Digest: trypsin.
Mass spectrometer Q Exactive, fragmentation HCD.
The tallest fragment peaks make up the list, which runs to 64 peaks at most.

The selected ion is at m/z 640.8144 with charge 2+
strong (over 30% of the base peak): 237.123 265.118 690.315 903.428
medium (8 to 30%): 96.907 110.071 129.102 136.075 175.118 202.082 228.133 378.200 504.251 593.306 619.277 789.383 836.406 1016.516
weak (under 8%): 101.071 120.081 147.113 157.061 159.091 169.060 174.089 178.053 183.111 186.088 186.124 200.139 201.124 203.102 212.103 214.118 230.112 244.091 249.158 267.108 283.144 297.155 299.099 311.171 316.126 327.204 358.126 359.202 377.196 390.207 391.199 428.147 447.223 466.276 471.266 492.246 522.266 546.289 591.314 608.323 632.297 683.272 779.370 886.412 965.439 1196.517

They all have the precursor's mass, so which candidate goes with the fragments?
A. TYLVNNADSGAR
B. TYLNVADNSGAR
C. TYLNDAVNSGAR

B, sequence TYLNVADNSGAR.

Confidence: 99%
Assigned peaks: 136.075 [immonium Y], 174.089 [internal NS-CO], 175.118 [y1], 186.124 [internal NV-CO], 200.139 [internal LN-CO], 202.082 [internal NS], 214.118 [internal NV], 228.133 [internal LN], 237.123 [a2], 265.118 [b2], 327.204 [internal LNV], 378.200 [b3], 390.207 [y4], 391.199 [internal YLN], 492.246 [b4], 504.251 [y5], 591.314 [b5], 619.277 [y6], 632.297 [precursor-NH3++], 690.315 [y7], 789.383 [y8], 886.412 [y9-NH3], 903.428 [y9], 1016.516 [y10]